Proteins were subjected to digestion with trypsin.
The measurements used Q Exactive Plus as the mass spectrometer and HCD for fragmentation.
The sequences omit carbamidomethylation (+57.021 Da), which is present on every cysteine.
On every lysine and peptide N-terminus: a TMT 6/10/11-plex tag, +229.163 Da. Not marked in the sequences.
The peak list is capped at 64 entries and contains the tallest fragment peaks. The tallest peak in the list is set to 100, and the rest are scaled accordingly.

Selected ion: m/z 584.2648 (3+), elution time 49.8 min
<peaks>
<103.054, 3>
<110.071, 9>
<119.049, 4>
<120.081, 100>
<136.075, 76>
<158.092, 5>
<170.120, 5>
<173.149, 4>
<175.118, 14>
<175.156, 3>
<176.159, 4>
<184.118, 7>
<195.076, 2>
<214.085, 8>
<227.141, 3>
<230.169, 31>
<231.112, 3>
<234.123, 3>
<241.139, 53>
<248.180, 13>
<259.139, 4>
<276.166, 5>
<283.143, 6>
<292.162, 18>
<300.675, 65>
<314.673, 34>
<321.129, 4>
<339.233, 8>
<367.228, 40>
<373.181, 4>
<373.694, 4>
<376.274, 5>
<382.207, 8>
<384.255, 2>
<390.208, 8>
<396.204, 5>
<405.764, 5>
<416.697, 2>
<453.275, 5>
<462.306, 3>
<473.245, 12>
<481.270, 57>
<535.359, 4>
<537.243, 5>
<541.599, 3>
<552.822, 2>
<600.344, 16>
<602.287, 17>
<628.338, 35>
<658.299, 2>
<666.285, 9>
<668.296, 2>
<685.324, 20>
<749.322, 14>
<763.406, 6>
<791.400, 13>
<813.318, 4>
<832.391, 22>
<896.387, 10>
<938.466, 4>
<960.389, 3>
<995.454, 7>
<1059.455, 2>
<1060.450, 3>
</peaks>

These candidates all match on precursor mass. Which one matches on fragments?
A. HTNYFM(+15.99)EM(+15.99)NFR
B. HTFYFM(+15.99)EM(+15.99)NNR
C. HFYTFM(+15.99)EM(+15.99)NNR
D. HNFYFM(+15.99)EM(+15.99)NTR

HNFYFM(+15.99)EM(+15.99)NTR, candidate D.

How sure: high
Peaks accounted for:
175.118,y1
276.166,y2
390.208,y3
537.243,y4
666.285,y5
813.318,y6
960.389,y7
367.228,b1
184.118,b1(2+)
481.270,b2
241.139,b2(2+)
628.338,b3
314.673,b3(2+)
791.400,b4
396.204,b4(2+)
938.466,b5
158.092,y1-NH3
259.139,y2-NH3
373.181,y3-NH3
473.245,y4-CH4SO
602.287,y5-CH4SO
749.322,y6-CH4SO
896.387,y7-CH4SO
1059.455,y8-CH4SO
339.233,a1
453.275,a2
600.344,a3
763.406,a4
110.071,imm(H)
120.081,imm(F)
136.075,imm(Y)
230.169,tag ion
1060.450,y8-CH4SO iso1